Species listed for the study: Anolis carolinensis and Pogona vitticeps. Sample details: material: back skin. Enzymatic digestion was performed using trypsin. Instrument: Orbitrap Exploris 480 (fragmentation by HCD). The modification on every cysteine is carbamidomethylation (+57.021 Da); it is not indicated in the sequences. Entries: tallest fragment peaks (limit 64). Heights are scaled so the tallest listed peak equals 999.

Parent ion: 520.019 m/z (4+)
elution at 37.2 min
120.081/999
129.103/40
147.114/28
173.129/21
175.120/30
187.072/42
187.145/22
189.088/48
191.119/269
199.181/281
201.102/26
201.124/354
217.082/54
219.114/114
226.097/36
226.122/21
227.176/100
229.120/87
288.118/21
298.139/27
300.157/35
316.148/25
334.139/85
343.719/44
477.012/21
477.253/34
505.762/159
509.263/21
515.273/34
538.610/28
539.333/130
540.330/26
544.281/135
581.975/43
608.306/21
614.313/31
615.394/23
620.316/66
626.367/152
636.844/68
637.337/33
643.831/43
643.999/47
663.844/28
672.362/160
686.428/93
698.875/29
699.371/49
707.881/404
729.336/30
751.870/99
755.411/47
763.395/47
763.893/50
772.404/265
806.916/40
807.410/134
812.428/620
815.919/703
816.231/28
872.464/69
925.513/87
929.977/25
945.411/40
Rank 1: FADLSEAASRNNDALRQAK
Chance of being right: 0.99
Modifications: none | Formula: C86H141N29O31 | Calculated mass: 2076.0348 Da | Intensity explained: 68% | Bonds covered: 12 of 18 | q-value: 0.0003 | Protein's organism: Pogona vitticeps
Fragment annotation: imm F at 120.08, y1-H2O at 129.10, y1 at 147.11, int. AD at 187.07, int. SE-CO at 189.09, a2 at 191.12, b2-H2O at 201.10, y2-NH3 at 201.12, int. SE at 217.08, b2 at 219.11, int. DL at 229.12, int. SEA at 288.12, int. ADL at 300.16, b3 at 334.14, y6^2 at 343.72, y9^2 at 515.27, y15^3 at 544.28, y16^3 at 581.98, y5 at 615.39, y17^3 at 620.32, y11^2 at 636.84, y18^3 at 644.00, y12-NH3^2 at 663.84, y12^2 at 672.36, y6 at 686.43, y13-H2O^2 at 698.88, y13-NH3^2 at 699.37, y13^2 at 707.88, y14-H2O^2 at 763.40, y14-NH3^2 at 763.89, y14^2 at 772.40, y15-H2O^2 at 806.92, y15-NH3^2 at 807.41, y15^2 at 815.92, y16^2 at 872.46, y17^2 at 929.98